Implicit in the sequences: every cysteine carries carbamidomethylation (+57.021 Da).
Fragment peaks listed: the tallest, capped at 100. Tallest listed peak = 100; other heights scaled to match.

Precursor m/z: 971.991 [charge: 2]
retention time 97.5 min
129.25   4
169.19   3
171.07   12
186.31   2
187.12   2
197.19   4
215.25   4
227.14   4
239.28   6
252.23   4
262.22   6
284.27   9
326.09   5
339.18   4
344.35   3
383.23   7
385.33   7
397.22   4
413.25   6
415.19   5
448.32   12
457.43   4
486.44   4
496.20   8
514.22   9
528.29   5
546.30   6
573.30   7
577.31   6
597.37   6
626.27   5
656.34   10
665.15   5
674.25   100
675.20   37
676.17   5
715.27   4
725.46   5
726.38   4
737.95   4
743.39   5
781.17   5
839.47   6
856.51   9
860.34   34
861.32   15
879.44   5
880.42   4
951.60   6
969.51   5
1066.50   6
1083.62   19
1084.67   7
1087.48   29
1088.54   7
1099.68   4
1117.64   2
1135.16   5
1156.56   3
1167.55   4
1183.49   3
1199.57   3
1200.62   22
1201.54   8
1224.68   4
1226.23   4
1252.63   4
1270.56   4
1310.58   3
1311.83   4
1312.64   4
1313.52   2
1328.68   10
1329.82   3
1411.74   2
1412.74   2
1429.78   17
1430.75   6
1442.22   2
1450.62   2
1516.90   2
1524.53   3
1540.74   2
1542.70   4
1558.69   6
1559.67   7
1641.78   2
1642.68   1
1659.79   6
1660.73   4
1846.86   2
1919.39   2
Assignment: VALTETQLNLWPEGEDK 99%
Elemental formula: C86H135N21O30; Source protein: 2',3'-cyclic-nucleotide 3'-phosphodiesterase (cnp, A0AC58J1L0); Location: 297-313; Protein's organism: Danio rerio
Ion assignments: 129.25 y1-H2O, 171.07 b2, 262.22 y2, 284.27 b3, 385.33 b4, 448.32 y4, 486.44 a5, 496.20 b5-H2O, 514.22 b5, 577.31 y5, 597.37 b6-H2O, 656.34 y6-H2O, 674.25 y6, 675.20 y6 isotope, 725.46 b7-H2O, 743.39 b7, 839.47 b8-NH3, 856.51 b8, 860.34 y7, 861.32 y7 isotope, 1066.50 b10-NH3, 1083.62 b10, 1084.67 b10 isotope, 1087.48 y9, 1088.54 y9 isotope, 1200.62 y10, 1201.54 y10 isotope, 1252.63 b11-NH3, 1310.58 y11-H2O, 1328.68 y11, 1329.82 y11 isotope, 1411.74 y12-H2O, 1412.74 y12-NH3, 1429.78 y12, 1430.75 y12 isotope, 1540.74 y13-H2O, 1558.69 y13, 1641.78 y14-H2O, 1659.79 y14, 1660.73 y14 isotope

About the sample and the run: Biological source: Danio rerio. Sample conditions: material: extracellular vesicles. Digested with trypsin. Fragment spectra were generated by HCD and measured on LTQ Orbitrap. Fragment m/z values are accurate only to about 0.5.